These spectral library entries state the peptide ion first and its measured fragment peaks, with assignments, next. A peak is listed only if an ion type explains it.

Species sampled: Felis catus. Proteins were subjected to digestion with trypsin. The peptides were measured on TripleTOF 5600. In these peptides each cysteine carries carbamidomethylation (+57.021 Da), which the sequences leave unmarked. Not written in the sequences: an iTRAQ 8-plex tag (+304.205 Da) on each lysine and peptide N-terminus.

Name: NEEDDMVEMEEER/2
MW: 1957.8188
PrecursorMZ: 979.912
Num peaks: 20
112.0864 19 immonium R-NH3
158.0898 37 y1-NH3+
175.1216 62 y1+
304.1615 51 y2+
305.2106 25 cleaved tag
419.2569 91 b1+
433.2094 35 y3+
548.3074 24 b2+
677.3499 34 b3+
693.2814 21 y5+
792.3723 24 b4+
907.3858 35 b5+
921.4023 25 y7+
1052.4241 80 y8+
1137.4894 48 b7+
1167.4717 72 y9+
1266.5472 43 b8+
1282.4865 41 y10+
1411.5085 17 y11+
1958.8274 999 p+
Confidence: 0.99

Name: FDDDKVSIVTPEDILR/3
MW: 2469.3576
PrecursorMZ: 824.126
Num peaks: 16
175.1183 999 y1+
401.2831 603 y3+
424.2841 444 a1+
452.2881 582 b1+
516.3214 254 y4+
567.3049 457 b2+
682.3306 447 b3+
699.3761 232 b7-H2O++
742.4225 414 y6+
797.3636 541 b4+
843.4518 286 y7+
942.5259 704 y8+
1055.6260 221 y9+
1142.6288 390 y10+
1627.9274 255 b9+
1674.0393 347 y12+
Confidence: 0.99

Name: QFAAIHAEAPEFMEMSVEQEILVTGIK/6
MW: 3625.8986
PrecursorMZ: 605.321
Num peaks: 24
104.0526 182 immonium M
110.0729 666 immonium H
201.1250 217 int(VT)
209.1046 212 int(HA)
322.1900 160 int(AIH)
374.1726 139 int(PEF)
387.1516 138 int(EQE)
433.2769 203 b1+
451.3253 999 y1+
522.3048 234 b7++
564.4031 219 y2+
580.3375 173 b2+
580.3560 152 y8-NH3++
621.4122 139 y3+
622.3351 363 b9++
651.3663 160 b3+
722.4179 385 b4+
722.4684 203 y4+
735.3920 192 b11++
821.5370 173 y5+
835.4973 664 b5+
972.5498 223 b6+
1172.6398 550 b8+
1616.8447 205 b12+
Confidence: 0.99

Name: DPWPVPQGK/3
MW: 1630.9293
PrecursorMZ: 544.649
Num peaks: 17
159.0907 231 immonium W
198.1230 49 int(PQ-CO)
226.1172 71 int(PQ)
256.1453 50 int(PW-CO)
284.1396 115 int(PW)
420.2361 999 b1+
451.3167 81 y1+
508.3370 274 y2+
517.2883 269 b2+
618.3832 56 y3-H2O+
619.3658 80 y3-NH3+
636.3884 85 y3+
675.3787 199 a3+
703.3727 371 b3+
716.4228 37 y4-NH3+
733.4528 362 y4+
899.5009 26 b5+
Confidence: 0.99